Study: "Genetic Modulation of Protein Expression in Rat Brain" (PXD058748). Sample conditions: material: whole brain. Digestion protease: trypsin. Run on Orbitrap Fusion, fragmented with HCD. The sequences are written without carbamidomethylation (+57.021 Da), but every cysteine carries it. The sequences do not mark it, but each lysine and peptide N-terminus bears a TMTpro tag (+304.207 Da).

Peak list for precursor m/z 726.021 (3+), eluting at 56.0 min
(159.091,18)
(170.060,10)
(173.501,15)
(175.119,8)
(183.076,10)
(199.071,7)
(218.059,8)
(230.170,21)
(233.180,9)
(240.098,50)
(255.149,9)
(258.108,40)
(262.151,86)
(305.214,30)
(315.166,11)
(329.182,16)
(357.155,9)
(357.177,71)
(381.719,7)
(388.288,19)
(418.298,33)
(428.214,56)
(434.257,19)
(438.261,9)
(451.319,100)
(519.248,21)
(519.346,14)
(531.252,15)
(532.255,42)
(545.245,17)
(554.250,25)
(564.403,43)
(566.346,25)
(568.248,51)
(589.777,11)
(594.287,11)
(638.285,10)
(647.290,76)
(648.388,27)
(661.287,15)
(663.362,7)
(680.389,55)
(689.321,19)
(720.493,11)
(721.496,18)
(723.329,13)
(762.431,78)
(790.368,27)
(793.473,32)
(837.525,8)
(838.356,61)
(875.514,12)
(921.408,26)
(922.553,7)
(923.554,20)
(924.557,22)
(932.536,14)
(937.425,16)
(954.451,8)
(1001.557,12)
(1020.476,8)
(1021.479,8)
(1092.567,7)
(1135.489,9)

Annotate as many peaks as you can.
175.119 -> y1; 262.151 -> y2; 305.214 -> tag ion; 357.177 -> ENI internal; 418.298 -> b1; 519.346 -> b2; 531.252 -> y5-H2O; 648.388 -> b3; 762.431 -> b4; 875.514 -> b5; 921.408 -> y9-CH4SO; 932.536 -> b6; 1020.476 -> y10-CH4SO; 1021.479 -> y10-CH4SO isotope; 1092.567 -> b7

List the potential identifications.
ITENIGCVM(ox)TGMTADSR
Probability correct: 0.85
Runners-up: none close